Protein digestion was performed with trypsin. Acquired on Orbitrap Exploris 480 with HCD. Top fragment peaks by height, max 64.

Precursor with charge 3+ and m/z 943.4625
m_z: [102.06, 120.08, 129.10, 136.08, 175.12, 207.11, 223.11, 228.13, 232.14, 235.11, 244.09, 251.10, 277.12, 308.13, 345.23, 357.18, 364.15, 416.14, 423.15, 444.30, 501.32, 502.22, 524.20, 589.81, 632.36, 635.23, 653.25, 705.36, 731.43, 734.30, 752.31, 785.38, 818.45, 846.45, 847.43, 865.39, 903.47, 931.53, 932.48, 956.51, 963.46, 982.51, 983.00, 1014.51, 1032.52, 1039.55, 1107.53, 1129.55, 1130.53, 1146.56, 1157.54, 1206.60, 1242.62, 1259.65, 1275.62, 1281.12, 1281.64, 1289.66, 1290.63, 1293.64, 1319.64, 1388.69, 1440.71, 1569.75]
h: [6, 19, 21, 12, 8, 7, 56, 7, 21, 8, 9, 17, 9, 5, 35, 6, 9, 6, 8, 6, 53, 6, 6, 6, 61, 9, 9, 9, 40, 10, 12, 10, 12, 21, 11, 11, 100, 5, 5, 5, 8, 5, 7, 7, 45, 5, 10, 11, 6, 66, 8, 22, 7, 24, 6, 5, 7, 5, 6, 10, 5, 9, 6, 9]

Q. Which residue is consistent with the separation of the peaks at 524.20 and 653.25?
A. Between the peaks lies a gap of 129.05, matching glutamate (E), for which the residue mass is 129.04.

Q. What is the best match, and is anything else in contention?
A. SYGDTEVLKNVSFELNEGDVMGVLGR [near certain, 99%]

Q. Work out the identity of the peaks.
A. y1 +R (175.12), y2 +G (232.14), y3 +L (345.23), y4 +V (444.30), y5 +G (501.32), y6 +M (632.36), y7 +V (731.43), y8 +D (846.45), y9 +G (903.47), y10 +E (1032.52), y11 +N (1146.56), y12 +L (1259.65), y13 +E (1388.69), y18++ (982.51), y24++ (1289.66), b2 +SY (251.10), b3 +G (308.13), b4 +D (423.15), b5 +T (524.20), b6 +E (653.25), b7 +V (752.31), b8 +L (865.39), b10 +KN (1107.53), b11 +V (1206.60), b12 +S (1293.64), b13 +F (1440.71), b14 +E (1569.75), b14++ (785.38), b17++ +LNE (963.46), y10-H2O (1014.51), y12-NH3 (1242.62), b6-H2O (635.23), b7-H2O (734.30), b12-H2O (1275.62), a2 (223.11), internal SF-CO (207.11), internal LN (228.13), internal SF (235.11), internal NE (244.09), internal FE (277.12), internal ELN (357.18), internal SFE (364.15), internal NEGD (416.14), imm(E) (102.06), imm(F) (120.08), imm(Y) (136.08)

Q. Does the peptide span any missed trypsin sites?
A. Missed after K9; count 1.